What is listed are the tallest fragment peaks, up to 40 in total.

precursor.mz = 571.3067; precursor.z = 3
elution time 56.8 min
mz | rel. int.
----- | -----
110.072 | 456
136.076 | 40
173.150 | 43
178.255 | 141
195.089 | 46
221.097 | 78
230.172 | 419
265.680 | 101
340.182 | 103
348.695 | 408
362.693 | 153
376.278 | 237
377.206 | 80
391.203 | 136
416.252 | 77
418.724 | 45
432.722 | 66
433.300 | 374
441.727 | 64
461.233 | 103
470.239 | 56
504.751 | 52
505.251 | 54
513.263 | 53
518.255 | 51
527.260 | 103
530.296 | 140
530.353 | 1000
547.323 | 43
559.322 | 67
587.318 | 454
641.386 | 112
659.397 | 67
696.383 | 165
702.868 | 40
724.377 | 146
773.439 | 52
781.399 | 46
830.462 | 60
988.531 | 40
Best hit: [+229.1629]-WNGHGTGNEPGK[+229.1629] - 0.99
Monoisotopic mass: 1710.8844 Da
Error: +8.1 ppm
Explained intensity: 80%
Protein: Ig domain protein group 2 domain protein (Dhaf_3550, B8FQA7)
Location: 241-252
Species: Desulfitobacterium hafniense
Labelled peaks: 530.353 (y3), 110.072 (immonium H), 587.318 (b3), 230.172 (cleaved tag), 433.300 (y2), 376.278 (y1), 696.383 (a4), 362.693 (b4 2+), 724.377 (b4), 530.296 (b2), 391.203 (b5 2+), 641.386 (y4-H2O), 461.233 (b7-H2O 2+), 527.260 (b8 2+), 265.680 (y3 2+), 416.252 (b1), 659.397 (y4), 559.322 (a3), 432.722 (b6-H2O 2+), 441.727 (b6 2+), 830.462 (y6), 470.239 (b7 2+), 773.439 (y5), 518.255 (b8-H2O 2+), 781.399 (b5), 195.089 (internal GH), 988.531 (y8)

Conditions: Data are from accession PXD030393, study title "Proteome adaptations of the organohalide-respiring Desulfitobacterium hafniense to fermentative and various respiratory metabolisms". The origin of the sample is Desulfitobacterium hafniense DCB-2. Sample details: strain: DCB-2; material: cells; extract: OFF-Gel peptide fraction; fraction: 09. Proteins were proteolysed with trypsin. The spectra come from Orbitrap Fusion Lumos, and fragmentation was by HCD.